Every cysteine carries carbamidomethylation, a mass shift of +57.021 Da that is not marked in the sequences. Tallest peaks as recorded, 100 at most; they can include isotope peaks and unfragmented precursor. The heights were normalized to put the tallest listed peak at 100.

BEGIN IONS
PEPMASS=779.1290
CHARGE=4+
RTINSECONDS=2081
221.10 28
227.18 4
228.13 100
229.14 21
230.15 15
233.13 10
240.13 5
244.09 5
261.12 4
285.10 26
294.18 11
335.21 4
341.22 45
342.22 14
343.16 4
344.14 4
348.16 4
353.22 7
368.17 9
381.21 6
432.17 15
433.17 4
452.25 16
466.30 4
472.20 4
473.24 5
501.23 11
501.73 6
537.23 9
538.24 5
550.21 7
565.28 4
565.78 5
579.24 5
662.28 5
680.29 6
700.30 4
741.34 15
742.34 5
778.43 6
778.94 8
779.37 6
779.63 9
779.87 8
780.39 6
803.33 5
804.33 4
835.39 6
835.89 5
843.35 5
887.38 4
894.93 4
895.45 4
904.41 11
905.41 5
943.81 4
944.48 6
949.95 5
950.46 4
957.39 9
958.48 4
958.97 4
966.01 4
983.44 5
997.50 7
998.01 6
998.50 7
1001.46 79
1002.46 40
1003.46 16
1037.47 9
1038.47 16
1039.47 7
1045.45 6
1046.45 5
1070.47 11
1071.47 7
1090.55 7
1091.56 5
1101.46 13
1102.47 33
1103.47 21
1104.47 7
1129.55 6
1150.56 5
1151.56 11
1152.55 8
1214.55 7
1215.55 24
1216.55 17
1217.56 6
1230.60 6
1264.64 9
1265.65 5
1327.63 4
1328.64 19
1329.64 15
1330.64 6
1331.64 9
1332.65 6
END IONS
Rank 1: M[Oxidation]HFFTYNLKQDVEITTKPYSSDASFK
Assignment confidence: secure
Mods: oxidation on M1
Precursor mass error: +0.5 ppm
Intensity explained: 41%
Bonds covered: 17 of 25
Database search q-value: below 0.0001
Residues the ladder does not order: M1-H2, K9-E13, S20-D22, F25-K26
Peak annotations:
1001.46: y9
1002.46: y9 M+1
221.10: b2-CH4SO
285.10: b2
452.25: y4
1003.46: y9 M+2
432.17: b3
741.34: y7
501.23: y9²⁺
1070.47: b8
904.41: y8
294.18: y2
957.39: b7
1331.64: y12
368.17: b3-CH4SO
1071.47: b8 M+1
550.21: int(PYSSD)
835.39: b13²⁺
381.21: y3
680.29: b5
501.73: y9²⁺ M+1
1230.60: y11
1129.55: y10
1332.65: y12 M+1
843.35: b6
905.41: y8 M+1
835.89: b13²⁺ M+1
983.44: y9-H2O
579.24: b4
662.28: b5-H2O
742.34: y7 M+1
949.95: y17-NH3²⁺
565.78: y10²⁺ M+1
472.20: int(QDVE)
343.16: int(QDV)
433.17: b3 M+1
887.38: y8-NH3
565.28: y10²⁺
344.14: int(DVE)
348.16: int(PYS)
943.81: y24³⁺

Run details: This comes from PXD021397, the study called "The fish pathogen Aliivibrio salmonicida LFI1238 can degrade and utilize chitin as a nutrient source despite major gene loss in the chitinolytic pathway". The biological material was derived from Aliivibrio salmonicida LFI1238. Sample conditions: strain: LFI1238; medium: minimal medium with 1% beta-chitin as sole carbon source; time: mid-exponential phase. The proteins were cleaved with trypsin. Fragmentation by HCD; spectra measured on Q Exactive.